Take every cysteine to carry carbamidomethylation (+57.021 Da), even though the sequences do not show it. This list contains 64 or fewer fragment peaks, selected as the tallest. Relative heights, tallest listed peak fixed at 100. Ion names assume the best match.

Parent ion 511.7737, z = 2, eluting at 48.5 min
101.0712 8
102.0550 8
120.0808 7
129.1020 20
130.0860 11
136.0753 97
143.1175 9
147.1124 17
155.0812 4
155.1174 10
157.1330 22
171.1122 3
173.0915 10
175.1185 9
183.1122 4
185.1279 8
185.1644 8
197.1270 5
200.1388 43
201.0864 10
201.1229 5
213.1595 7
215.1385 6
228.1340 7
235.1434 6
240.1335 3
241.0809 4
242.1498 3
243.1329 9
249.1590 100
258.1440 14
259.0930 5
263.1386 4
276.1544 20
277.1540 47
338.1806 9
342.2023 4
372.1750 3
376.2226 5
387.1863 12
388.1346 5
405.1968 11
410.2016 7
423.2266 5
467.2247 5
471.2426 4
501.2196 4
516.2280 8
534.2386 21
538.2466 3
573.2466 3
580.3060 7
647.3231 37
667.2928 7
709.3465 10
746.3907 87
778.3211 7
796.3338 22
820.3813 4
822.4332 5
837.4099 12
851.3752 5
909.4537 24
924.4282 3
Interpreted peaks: 147.1124 is y1, 276.1544 is y2, 405.1968 is y3, 534.2386 is y4, 647.3231 is y5, 746.3907 is y6, 909.4537 is y7, 277.1540 is b2, 376.2226 is b3, 129.1020 is y1-H2O, 130.0860 is y1-NH3, 258.1440 is y2-H2O, 387.1863 is y3-H2O, 516.2280 is y4-H2O, 249.1590 is a2, 185.1644 is int. VI-CO, 213.1595 is int. VI, 215.1385 is int. IE-CO, 235.1434 is int. YV-CO, 241.0809 is int. EE-H2O, 243.1329 is int. IE, 259.0930 is int. EE, 263.1386 is int. YV, 342.2023 is int. VIE, 372.1750 is int. IEE, 388.1346 is int. EEE, 471.2426 is int. VIEE, 501.2196 is int. IEEE, 102.0550 is immonium E, 136.0753 is immonium Y
Call: LYVIEEEK (confident)
Modified residues: none
Formula: C47H75N9O16
Theoretical neutral mass: 1021.5332 Da
Share of listed intensity explained: 68%
Cleavages seen: 7 of 7
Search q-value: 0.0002
Organism: Marchantia polymorpha

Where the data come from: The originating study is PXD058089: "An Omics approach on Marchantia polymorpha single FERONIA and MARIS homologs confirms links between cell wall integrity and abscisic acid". Sample from Marchantia polymorpha. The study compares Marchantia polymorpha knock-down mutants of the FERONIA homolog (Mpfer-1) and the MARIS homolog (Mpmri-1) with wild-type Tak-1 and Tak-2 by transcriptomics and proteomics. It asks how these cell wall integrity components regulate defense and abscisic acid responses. Digested with trypsin. Setup: Q Exactive Plus, HCD.